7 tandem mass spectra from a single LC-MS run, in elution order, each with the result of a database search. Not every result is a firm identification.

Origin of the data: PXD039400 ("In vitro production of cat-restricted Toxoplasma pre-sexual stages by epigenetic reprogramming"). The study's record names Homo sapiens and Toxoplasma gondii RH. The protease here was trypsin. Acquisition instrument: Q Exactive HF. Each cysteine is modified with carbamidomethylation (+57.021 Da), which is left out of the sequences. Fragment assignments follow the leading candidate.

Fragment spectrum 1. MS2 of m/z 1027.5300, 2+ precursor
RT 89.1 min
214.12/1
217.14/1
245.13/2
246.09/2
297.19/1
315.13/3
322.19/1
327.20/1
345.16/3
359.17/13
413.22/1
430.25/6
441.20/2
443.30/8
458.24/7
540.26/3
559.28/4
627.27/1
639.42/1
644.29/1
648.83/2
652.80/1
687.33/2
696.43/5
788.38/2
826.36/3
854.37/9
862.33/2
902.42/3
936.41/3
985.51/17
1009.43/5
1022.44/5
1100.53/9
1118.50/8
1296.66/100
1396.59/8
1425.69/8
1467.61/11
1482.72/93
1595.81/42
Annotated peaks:
443.30 y4
639.42 y6
696.43 y7
985.51 y9
1100.53 y10
1296.66 y12
648.83 y12(2+)
1425.69 y13
1482.72 y14
1595.81 y15
245.13 b2
359.17 b3
458.24 b4
217.14 a2
430.25 a4
214.12 internal NV
246.09 internal MN
297.19 internal PAK
327.20 internal NVI
345.16 internal MNV
Rank 1: IMNVIGEPVDECGPVPAKK as its M+1 isotope 99%
Modifications: only the fixed ones
Intensity explained: 80%
Bond coverage: 11 of 18
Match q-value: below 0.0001

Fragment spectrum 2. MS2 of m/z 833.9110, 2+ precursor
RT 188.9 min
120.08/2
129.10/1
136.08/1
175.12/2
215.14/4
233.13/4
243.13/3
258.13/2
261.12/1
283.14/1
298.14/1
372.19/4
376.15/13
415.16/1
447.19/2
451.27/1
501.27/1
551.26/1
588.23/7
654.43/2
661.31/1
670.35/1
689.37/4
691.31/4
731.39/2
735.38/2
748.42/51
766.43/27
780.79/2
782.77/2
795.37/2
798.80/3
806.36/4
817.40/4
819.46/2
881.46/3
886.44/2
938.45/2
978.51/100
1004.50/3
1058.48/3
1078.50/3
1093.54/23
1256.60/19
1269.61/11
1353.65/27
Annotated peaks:
175.12 y1
451.27 y3
766.43 y5
881.46 y6
978.51 y7
1093.54 y8
1256.60 y9
1353.65 y10
243.13 b2
215.14 a2
233.13 internal PY-28
261.12 internal PY
376.15 internal PYD
415.16 internal PDW[+15.9949]
447.19 internal APYD
588.23 internal PYDPD
691.31 internal PDW[+15.9949]LY
136.08 imm(Y)
Rank 1: ELAPYDPDW[+15.9949]LYIR 75%

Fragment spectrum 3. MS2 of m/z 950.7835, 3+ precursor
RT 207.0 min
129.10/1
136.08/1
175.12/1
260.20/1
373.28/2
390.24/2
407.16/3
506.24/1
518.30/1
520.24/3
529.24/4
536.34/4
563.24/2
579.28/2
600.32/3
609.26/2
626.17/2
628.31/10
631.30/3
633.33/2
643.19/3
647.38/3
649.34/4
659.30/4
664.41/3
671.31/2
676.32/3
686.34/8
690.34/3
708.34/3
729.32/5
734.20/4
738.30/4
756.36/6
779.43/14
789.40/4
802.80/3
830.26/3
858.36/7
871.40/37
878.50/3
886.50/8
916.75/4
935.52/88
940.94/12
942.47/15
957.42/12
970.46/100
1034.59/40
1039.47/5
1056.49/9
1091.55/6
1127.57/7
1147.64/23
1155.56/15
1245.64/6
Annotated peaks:
390.24 y4
518.30 y6
649.34 y7
858.36 b7
957.42 b8
1056.49 b9
1155.56 b10
671.31 b11(2+)
129.10 y1-18
1039.47 b9-17
520.24 b9-17(2+)
1127.57 a10
Rank 1: RVEEDNDVVVWAEGN[+0.9840]EM[+15.9949]IVMGATAAK 75%; else RVEEDNDVVVWAEGNEM[+15.9949]IVMGATAAK as its M+1 isotope 15%
The 1 Da shift has two readings: isotope or deamidation.

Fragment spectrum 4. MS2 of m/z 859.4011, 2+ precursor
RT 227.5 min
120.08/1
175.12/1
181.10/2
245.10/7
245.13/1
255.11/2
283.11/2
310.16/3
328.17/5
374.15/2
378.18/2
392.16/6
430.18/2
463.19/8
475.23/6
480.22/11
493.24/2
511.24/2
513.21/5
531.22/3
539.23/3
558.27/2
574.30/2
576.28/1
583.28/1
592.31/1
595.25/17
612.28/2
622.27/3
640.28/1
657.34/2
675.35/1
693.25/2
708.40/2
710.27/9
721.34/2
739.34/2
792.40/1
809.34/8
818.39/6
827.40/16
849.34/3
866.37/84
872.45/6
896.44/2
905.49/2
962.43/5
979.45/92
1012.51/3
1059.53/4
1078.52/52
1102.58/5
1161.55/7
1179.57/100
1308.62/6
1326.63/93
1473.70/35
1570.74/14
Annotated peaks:
175.12 y1
480.22 y3
595.25 y4
710.27 y5
809.34 y6
866.37 y7
979.45 y8
1078.52 y9
1179.57 y10
1326.63 y11
1473.70 y12
1570.74 y13
539.23 b4
640.28 b5
463.19 y3-17
693.25 y5-17
849.34 y7-17
962.43 y8-17
1161.55 y10-18
1308.62 y11-18
181.10 b2-64
328.17 b3-64
374.15 b3-18
475.23 b4-64
576.28 b5-64
622.27 b5-18
675.35 b6-64
721.34 b6-18
511.24 a4
612.28 a5
827.40 precursor-64(2+)
245.13 internal PF
493.24 internal PFFT
592.31 internal PFFTV
120.08 imm(F)
Rank 1: M[+15.9949]PFFTVLGVDDW[+31.9898]SR 90%
Modifications: oxidation on M1 and dioxidation on W12
Intensity explained: 89%
Bond coverage: 12 of 13
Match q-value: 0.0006

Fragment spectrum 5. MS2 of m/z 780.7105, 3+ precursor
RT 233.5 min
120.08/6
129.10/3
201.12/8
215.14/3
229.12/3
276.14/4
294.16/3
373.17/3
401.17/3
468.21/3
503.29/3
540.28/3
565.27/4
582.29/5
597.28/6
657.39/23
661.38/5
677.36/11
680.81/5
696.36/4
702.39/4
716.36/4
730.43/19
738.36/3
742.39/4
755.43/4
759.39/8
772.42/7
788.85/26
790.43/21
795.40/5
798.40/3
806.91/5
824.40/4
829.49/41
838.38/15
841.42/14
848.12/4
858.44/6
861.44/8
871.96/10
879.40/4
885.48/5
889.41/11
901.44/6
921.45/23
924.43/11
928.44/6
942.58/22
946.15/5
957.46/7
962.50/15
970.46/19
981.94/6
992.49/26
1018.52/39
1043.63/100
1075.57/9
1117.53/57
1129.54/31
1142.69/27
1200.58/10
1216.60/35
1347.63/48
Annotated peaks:
841.42 y7
970.46 y8
1117.53 y9
1216.60 y10
1347.63 y11
759.39 y13(2+)
981.94 y18(2+)
276.14 b3
824.40 y7-17
879.40 y16-17(2+)
120.08 imm(F)
Rank 1: AGFVMGEGAGIMVFETEEHAVR as its M+3 isotope 90%
Modifications: none
Intensity explained: 24%
Bond coverage: 8 of 21
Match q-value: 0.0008

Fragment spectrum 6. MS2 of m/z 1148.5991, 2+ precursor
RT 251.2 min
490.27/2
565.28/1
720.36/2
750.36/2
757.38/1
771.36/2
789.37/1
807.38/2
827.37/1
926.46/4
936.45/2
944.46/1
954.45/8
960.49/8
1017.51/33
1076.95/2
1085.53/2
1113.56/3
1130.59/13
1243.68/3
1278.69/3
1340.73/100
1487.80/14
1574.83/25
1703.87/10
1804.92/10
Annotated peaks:
565.28 y4
750.36 y6
960.49 y8
1017.51 y9
1130.59 y10
1243.68 y11
1340.73 y12
1487.80 y13
1574.83 y14
1703.87 y15
1804.92 y16
490.27 b4
720.36 b6
807.38 b7
954.45 b8
1113.56 y10-17
789.37 b7-18
936.45 b8-18
926.46 a8
Rank 1: KFVDTESFPLLGPINAENFR as its M+2 isotope 99%
Modifications: none
Intensity explained: 95%
Bond coverage: 11 of 19
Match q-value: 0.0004

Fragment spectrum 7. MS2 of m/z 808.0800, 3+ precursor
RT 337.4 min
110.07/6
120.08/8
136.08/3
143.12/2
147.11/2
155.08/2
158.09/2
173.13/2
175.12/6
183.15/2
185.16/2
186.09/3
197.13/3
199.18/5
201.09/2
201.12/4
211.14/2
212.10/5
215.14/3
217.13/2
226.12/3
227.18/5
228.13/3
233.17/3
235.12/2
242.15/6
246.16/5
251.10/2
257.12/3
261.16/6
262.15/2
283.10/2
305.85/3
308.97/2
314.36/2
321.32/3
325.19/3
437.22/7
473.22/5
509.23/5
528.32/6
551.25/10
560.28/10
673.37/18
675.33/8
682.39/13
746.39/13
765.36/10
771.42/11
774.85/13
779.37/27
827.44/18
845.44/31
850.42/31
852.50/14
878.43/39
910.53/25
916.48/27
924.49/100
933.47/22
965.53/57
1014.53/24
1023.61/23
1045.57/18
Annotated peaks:
175.12 y1
246.16 y2
560.28 y6
673.37 y7
827.44 y9
924.49 y10
201.09 b2
845.44 b8
158.09 y1-17
779.37 y16-17(2+)
1014.53 y20-17(2+)
228.13 internal VAG
242.15 internal LGA
120.08 imm(F)
Rank 1: AESSPLFLEM[+15.9949]VAGFPGPLGAADAR as its M+3 isotope 55%